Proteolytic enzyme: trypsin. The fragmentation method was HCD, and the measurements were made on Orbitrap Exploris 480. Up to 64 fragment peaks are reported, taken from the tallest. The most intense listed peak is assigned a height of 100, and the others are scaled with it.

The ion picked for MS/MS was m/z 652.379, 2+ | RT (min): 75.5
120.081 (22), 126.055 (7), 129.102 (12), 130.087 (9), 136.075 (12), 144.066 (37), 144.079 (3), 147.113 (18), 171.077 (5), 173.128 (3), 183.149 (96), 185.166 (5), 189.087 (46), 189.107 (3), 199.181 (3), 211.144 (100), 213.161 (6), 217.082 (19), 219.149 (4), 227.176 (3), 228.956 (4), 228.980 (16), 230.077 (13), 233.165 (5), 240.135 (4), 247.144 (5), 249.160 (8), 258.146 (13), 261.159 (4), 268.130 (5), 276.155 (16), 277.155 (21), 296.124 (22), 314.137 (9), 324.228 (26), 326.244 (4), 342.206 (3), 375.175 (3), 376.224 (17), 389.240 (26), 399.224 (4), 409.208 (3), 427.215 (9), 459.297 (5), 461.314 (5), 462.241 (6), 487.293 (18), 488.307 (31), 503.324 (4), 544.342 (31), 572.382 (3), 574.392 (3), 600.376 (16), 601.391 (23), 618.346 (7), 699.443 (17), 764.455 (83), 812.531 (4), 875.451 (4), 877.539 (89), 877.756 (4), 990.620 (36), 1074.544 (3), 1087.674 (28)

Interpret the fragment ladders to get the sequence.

From precursor m/z 652.379 and charge 2+, the neutral mass comes to 1302.743 Da.

y series read C-terminus first; origin at water plus a proton (19.018):
y1 147.113: +128.095 = K
y2 276.155: +129.042 = E
y3 389.240: +113.085 = L/I
y4 488.307: +99.067 = V
y5 601.391: +113.084 = L/I
y6 764.455: +163.064 = Y
y7 877.539: +113.084 = L/I
y8 990.620: +113.081 = L/I
y9 1087.674: +97.054 = P
Whole peptide (MH+) minus the last y ion: 216.08 = a gap (could be D + T, or E + S, in either order)

The b series goes from the N-terminus, and its starting value is a proton (1.007):
b2 217.082: +216.075 = a gap (could be D + T, or E + S, in either order)
b3 314.137: +97.055 = P
b4 427.215: +113.078 = L/I

Combined: (216.075 Da)PLLYLVLEK. These steps give only the mass of each gap. Each L may be isoleucine.

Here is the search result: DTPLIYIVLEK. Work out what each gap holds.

216.075 Da is DT, whose residues add up to 216.075.
Peptide mass: 1302.744 Da (calculated).

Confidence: 99%
Fragment assignments: y1-H2O = 129.10, y1-NH3 = 130.09, immonium Y = 136.08, y1 = 147.11, int PL-CO = 183.15, int IV-CO = 185.17, a2 = 189.09, int LI-CO = 199.18, int PL = 211.14, int IV = 213.16, b2 = 217.08, int LI = 227.18, int IY-CO = 249.16, y2-H2O = 258.15, y2 = 276.16, int IY = 277.16, b3-H2O = 296.12, b3 = 314.14, int PLI = 324.23, int IVL = 326.24, int YIV = 376.22, y3 = 389.24, a4 = 399.22, b4-H2O = 409.21, b4 = 427.22, int PLIY = 487.29, y4 = 488.31, int LIYI = 503.32, y9++ = 544.34, int PLIYI = 600.38, y5 = 601.39, int PLIYIV = 699.44, y6 = 764.46, y7 = 877.54, y8 = 990.62, y9 = 1087.67